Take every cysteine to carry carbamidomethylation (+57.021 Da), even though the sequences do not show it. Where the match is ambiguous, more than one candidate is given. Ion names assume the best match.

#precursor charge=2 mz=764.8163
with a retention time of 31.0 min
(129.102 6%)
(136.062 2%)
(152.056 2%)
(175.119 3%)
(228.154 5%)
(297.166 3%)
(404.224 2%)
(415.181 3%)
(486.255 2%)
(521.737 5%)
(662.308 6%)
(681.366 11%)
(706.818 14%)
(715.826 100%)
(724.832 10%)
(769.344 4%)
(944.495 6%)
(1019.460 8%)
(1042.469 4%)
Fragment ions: y1 +R 175.119, y4 +SAA 404.224, y6 +EE 662.308, y9 +LED 1019.460, b3-H3PO4 297.166, b7-H3PO4 769.344, parent-H3PO4++ 715.826
Assignment: RAS[+79.9663]DLEDEESAAR
Probability: 0.90
Lower-ranked matches: none in contention
Formula: C56H94N19O29P
Calculated monoisotopic mass: 1527.6202 Da
Precursor mass error: -1.4 ppm
Matched intensity: 64%
Protein's organism: Homo sapiens
Precursor neutral mass: 1527.618 Da

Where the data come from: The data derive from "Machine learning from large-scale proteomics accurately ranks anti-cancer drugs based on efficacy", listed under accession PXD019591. Sample source (organism): Homo sapiens. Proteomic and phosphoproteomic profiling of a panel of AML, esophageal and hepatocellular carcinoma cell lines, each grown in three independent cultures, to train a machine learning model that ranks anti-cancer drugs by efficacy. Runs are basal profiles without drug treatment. Recorded for this sample: material: cancer cell line. The proteins were cleaved with trypsin. MS used: Q Exactive Plus.